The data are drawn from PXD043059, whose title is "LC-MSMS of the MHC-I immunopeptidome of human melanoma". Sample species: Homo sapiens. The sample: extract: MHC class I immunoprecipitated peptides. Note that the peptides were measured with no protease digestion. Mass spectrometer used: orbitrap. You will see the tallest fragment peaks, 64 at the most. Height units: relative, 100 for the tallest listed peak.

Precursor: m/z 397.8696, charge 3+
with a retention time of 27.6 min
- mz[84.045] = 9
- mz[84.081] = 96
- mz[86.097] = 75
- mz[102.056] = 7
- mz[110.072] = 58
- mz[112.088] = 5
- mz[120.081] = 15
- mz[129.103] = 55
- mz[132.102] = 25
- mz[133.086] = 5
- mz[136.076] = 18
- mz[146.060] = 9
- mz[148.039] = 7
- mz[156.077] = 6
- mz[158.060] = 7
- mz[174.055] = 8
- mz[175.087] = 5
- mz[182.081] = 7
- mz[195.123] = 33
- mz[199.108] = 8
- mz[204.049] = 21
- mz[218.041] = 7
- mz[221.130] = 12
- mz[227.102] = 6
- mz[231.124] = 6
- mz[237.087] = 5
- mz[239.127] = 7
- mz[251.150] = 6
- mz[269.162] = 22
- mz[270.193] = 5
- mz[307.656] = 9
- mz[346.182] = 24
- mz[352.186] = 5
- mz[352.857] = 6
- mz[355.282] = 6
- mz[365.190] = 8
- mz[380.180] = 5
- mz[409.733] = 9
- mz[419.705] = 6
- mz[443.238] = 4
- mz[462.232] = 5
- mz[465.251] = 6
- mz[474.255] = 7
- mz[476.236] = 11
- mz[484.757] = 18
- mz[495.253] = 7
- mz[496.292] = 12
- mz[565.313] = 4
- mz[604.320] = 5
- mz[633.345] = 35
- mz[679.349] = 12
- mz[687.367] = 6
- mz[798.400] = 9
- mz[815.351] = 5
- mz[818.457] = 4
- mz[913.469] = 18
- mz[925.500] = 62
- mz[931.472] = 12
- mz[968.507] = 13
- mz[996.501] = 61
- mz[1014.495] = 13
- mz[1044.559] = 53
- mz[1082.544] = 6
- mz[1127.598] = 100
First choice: M[Oxidation]PEGKHNLHL
Posterior probability: 99%
Lower-ranked matches: none in contention
Elemental formula: C51H82N16O15S; Calculated mass: 1190.5866 Da; Error: +0.3 ppm; Backbone bonds with an ion: 7 of 9; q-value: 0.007; Species: Homo sapiens; Observed mass: 1190.587 Da; Order taken from the database: G4-K5, N7-L8
What each peak is:
- mz[84.045] = 9 [E-H2O immonium]
- mz[84.081] = 96 [K-NH3 immonium]
- mz[86.097] = 75 [L/I immonium]
- mz[102.056] = 7 [E immonium]
- mz[110.072] = 58 [H immonium]
- mz[112.088] = 5 [n/a]
- mz[120.081] = 15 [n/a]
- mz[129.103] = 55 [n/a]
- mz[132.102] = 25 [y1+]
- mz[133.086] = 5 [n/a]
- mz[136.076] = 18 [n/a]
- mz[146.060] = 9 [n/a]
- mz[148.039] = 7 [n/a]
- mz[156.077] = 6 [n/a]
- mz[158.060] = 7 [n/a]
- mz[174.055] = 8 [n/a]
- mz[175.087] = 5 [n/a]
- mz[182.081] = 7 [n/a]
- mz[195.123] = 33 [n/a]
- mz[199.108] = 8 [n/a]
- mz[204.049] = 21 [n/a]
- mz[218.041] = 7 [n/a]
- mz[221.130] = 12 [n/a]
- mz[227.102] = 6 [n/a]
- mz[231.124] = 6 [n/a]
- mz[237.087] = 5 [n/a]
- mz[239.127] = 7 [n/a]
- mz[251.150] = 6 [y2-H2O+]
- mz[269.162] = 22 [y2+]
- mz[270.193] = 5 [n/a]
- mz[307.656] = 9 [n/a]
- mz[346.182] = 24 [n/a]
- mz[352.186] = 5 [n/a]
- mz[352.857] = 6 [n/a]
- mz[355.282] = 6 [n/a]
- mz[365.190] = 8 [n/a]
- mz[380.180] = 5 [n/a]
- mz[409.733] = 9 [y7++]
- mz[419.705] = 6 [n/a]
- mz[443.238] = 4 [n/a]
- mz[462.232] = 5 [b8++]
- mz[465.251] = 6 [y8-H2O++]
- mz[474.255] = 7 [y8++]
- mz[476.236] = 11 [n/a]
- mz[484.757] = 18 [n/a]
- mz[495.253] = 7 [b5-CH4SO+]
- mz[496.292] = 12 [y4+]
- mz[565.313] = 4 [n/a]
- mz[604.320] = 5 [n/a]
- mz[633.345] = 35 [y5+]
- mz[679.349] = 12 [n/a]
- mz[687.367] = 6 [n/a]
- mz[798.400] = 9 [n/a]
- mz[815.351] = 5 [n/a]
- mz[818.457] = 4 [y7+]
- mz[913.469] = 18 [n/a]
- mz[925.500] = 62 [n/a]
- mz[931.472] = 12 [n/a]
- mz[968.507] = 13 [n/a]
- mz[996.501] = 61 [b9-CH4SO+]
- mz[1014.495] = 13 [n/a]
- mz[1044.559] = 53 [y9+]
- mz[1082.544] = 6 [n/a]
- mz[1127.598] = 100 [n/a]